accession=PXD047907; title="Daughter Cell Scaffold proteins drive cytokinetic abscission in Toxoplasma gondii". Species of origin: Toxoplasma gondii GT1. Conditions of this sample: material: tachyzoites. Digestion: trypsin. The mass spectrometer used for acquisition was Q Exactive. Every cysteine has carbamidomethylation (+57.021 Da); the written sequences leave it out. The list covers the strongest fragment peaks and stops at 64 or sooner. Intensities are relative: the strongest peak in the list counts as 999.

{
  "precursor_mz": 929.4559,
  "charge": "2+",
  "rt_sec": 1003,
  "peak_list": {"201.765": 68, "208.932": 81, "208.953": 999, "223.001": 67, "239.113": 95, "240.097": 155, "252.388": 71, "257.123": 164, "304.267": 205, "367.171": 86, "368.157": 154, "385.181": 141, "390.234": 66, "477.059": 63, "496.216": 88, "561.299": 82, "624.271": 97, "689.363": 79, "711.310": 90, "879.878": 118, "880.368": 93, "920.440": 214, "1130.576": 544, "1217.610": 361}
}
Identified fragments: 1130.576 is y_11 | 1217.610 is y_12 | 920.440 is p-18^2+ | 257.123 is b_2 | 240.097 is b_2-17 | 368.157 is b_3-17 | 385.181 is b_3 | 624.271 is b_5-17 | 239.113 is b_2-18 | 711.310 is b_6-17 | 496.216 is b_4-17 | 367.171 is b_3-18 | 561.299 is y_5 | 689.363 is y_6
Rank 1: QQQQQSPSGSLQASQQK (90%)
Chemical formula: C74H124N26O30
Precursor mass error: -0.2 ppm
Cleavages seen: 6 of 16
Organism: Toxoplasma gondii
Order not shown by the fragments: P7-L11, A13-K17